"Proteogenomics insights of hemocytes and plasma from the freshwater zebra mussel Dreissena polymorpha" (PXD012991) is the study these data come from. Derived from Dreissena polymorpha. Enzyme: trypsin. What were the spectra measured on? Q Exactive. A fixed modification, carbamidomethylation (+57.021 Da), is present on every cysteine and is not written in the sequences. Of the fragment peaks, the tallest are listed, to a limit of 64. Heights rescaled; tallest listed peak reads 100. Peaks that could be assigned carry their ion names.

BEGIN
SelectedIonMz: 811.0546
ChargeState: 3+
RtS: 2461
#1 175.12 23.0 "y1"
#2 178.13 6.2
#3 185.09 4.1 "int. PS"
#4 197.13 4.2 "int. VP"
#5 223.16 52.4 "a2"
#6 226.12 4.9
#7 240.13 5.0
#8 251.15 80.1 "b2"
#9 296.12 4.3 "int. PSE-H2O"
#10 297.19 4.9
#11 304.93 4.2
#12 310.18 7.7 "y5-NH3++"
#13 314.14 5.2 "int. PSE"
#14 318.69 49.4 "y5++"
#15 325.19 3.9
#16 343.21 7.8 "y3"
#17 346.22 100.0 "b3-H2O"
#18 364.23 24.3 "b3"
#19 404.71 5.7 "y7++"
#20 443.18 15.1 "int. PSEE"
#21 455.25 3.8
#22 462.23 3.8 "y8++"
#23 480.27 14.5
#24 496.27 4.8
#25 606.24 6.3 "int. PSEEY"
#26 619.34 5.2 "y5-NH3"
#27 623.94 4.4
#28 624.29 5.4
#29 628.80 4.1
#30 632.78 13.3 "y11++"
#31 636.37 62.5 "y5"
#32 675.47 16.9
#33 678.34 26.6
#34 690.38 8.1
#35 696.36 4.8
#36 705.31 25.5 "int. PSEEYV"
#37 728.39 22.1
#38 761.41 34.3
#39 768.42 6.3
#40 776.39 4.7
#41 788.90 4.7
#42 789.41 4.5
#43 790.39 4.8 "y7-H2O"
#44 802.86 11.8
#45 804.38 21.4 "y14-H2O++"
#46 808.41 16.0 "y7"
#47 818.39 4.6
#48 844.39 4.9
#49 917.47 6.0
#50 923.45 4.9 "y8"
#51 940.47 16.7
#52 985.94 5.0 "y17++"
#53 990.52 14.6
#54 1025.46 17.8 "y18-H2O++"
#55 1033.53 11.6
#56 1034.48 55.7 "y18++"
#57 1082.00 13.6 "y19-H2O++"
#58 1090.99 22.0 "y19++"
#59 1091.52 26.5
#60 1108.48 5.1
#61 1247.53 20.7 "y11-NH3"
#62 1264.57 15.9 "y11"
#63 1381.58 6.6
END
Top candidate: HLLPSEEYVVPEDDGDHRPAR
Confidence in the match: 90%
Alternatives: none
Mods: none
Calculated monoisotopic mass: 2430.1564 Da
Mass error: -5.9 ppm
Protein match: Acetyl-coenzyme A synthetase (DPMN_081476, A0A9D3Y8W3)
Position in protein: 234-254
Observed mass: 2430.142 Da
Residues whose order the peaks leave open: H1-L2, S5-V10, P11-D13, G15-D16, H17-R18, P19-A20